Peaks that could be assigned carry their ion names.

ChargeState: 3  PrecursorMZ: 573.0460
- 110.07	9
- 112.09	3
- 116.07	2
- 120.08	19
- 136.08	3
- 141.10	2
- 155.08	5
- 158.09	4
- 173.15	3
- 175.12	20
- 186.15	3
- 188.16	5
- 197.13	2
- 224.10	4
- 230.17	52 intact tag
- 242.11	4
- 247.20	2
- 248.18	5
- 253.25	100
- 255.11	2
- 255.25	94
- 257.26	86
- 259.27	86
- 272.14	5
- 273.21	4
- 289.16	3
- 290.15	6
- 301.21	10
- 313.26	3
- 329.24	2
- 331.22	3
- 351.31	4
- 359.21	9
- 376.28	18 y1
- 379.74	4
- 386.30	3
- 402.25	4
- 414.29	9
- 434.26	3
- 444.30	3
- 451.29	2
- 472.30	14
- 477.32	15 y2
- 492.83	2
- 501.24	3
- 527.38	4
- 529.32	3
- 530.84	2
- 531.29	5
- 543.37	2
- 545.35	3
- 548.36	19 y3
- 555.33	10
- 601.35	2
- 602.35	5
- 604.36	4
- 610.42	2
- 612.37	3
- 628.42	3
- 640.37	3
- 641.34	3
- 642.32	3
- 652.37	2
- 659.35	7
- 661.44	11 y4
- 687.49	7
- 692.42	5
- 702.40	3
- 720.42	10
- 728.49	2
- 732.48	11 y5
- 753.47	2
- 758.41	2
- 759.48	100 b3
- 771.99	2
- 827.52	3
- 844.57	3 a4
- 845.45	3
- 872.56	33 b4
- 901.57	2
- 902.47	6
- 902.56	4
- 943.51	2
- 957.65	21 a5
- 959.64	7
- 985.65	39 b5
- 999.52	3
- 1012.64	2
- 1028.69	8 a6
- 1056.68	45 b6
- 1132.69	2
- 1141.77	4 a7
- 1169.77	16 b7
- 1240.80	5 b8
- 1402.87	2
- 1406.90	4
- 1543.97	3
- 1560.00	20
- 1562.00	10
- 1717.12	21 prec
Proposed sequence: [TMT6plex]-GK[TMT6plex]DLLALATK[TMT6plex]
How sure: high, 99%
Chemical formula: C70[13C]12H144N15[15N]3O20; Precursor mass error: +2.5 ppm; Bonds covered: 7 of 9; Organism: Pisum sativum; Neutral mass: 1716.116 Da; Stretches of unproven order: G1-D3
Likely interfering peptide: [TMT6plex]-ELTFPGSVQEINR, 3+, precursor 573.65. Ions: 175.12 is y1; 289.16 is y2; 402.25 is y3; 472.30 is b2; 531.29 is y4; 659.35 is y5; 720.42 is b4; 758.41 is y6; 845.45 is y7; 902.47 is y8; 999.52 is y9

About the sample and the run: Derived from Lathyrus oleraceus subsp. oleraceus. Conditions of this sample: material: seed protein isolate. Digestion enzyme: trypsin. Instrument | Q Exactive.